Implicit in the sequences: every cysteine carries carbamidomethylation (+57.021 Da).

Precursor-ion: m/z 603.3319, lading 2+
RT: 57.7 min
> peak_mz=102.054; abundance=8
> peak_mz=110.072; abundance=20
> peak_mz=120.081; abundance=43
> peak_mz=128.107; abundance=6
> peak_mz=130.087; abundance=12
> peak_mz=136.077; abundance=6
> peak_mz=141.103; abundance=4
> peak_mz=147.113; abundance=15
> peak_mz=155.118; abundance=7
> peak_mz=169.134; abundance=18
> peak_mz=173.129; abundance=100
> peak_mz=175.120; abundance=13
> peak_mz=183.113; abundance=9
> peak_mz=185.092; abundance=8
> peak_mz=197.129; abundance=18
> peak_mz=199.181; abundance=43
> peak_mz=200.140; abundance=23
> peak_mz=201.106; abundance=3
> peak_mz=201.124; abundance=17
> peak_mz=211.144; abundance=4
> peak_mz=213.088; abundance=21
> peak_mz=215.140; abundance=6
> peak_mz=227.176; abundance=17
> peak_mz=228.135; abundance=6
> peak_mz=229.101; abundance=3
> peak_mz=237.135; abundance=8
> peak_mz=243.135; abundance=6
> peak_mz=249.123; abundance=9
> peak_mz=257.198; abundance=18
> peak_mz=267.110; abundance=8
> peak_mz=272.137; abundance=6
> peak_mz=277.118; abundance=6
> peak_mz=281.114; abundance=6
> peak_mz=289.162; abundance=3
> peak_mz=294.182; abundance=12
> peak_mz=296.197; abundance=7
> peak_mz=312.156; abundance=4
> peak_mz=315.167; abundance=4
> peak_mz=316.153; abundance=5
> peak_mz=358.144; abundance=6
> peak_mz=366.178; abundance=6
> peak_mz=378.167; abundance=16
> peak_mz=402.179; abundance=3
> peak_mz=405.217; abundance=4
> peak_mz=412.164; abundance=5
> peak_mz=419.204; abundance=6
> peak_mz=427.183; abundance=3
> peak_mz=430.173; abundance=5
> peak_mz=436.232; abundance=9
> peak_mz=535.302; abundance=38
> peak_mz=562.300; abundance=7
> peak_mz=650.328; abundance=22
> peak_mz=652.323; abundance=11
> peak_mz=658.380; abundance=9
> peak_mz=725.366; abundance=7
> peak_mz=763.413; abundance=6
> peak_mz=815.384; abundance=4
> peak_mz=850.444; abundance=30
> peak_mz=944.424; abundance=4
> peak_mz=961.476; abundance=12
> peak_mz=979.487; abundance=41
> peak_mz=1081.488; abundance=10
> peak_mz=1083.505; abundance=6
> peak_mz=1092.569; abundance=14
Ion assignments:
- 102.054: immonium E
- 120.081: immonium F
- 175.120: y1
- 199.181: a2
- 227.176: b2
- 272.137: y2-NH3
- 289.162: y2
- 316.153: internal-SID
- 419.204: y3-NH3
- 436.232: y3
- 535.302: y4
- 650.328: y5
- 763.413: y6
- 850.444: y7
- 961.476: y8-H2O
- 979.487: y8
- 1092.569: y9
Rank 1: ILESIDVFNR (prob. 99%)
Formula: C54H88N14O17 | Theoretical neutral mass: 1204.6452 Da | Explained intensity: 38% | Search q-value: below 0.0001 | From protein: Selenide, water dikinase (selD, A0A0B7GWY0) | Position in protein: 21-30 | Order not shown by the fragments: none

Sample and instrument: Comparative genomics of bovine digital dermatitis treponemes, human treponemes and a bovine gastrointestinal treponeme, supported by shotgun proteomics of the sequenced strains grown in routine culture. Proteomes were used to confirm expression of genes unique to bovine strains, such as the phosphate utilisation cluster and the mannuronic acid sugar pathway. Recorded for this sample: material: cell pellet. Proteins were subjected to digestion with trypsin. Source instrument: Q Exactive.